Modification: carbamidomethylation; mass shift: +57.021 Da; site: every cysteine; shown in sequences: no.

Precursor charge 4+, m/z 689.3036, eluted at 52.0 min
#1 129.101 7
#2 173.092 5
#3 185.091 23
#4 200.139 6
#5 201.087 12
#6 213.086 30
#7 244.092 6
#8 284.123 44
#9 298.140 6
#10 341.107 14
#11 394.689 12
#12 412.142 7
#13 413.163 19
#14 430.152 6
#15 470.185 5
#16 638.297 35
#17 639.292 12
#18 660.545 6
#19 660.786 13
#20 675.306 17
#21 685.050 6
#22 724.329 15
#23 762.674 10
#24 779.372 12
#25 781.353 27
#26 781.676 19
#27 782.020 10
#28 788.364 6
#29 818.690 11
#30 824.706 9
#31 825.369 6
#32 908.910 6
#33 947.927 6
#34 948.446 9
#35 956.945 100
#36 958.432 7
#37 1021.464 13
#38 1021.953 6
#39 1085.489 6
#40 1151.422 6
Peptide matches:
- DPAEGDGAQ[Deamidated]PEETPRDGDKPEETQGK	90%
PTMs: deamidation on Q9
Elemental formula: C111H172N32O50
Protein: Neutral alpha-glucosidase AB (GANAB, Q14697)
Position in protein: 192-217
Order taken from the database: G7-A8, P10-E12, T13-K19, P20-K26
Ions assigned: 788.364 [y7] | 394.689 [y7^2+] | 779.372 [y14^2+] | 956.945 [y17^2+] | 638.297 [y17^3+] | 1021.464 [y18^2+] | 1085.489 [y20^2+] | 781.353 [y22^3+] | 660.545 [y25^4+] | 213.086 [b2] | 284.123 [b3] | 413.163 [b4] | 470.185 [b5] | 129.101 [y1-H2O] | 947.927 [y17-H2O^2+] | 185.091 [a2] | 685.050 [prec-NH3^4+] | 173.092 [AE-CO internal] | 201.087 [AE internal] | 244.092 [DGA internal] | 298.140 [PAE internal]

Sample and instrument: The material is from Homo sapiens. The sample: material: colorectal tissue, microdissected cells (FFPE); clinical group: normal mucosa. Protease used: trypsin. Fragmentation was carried out by HCD.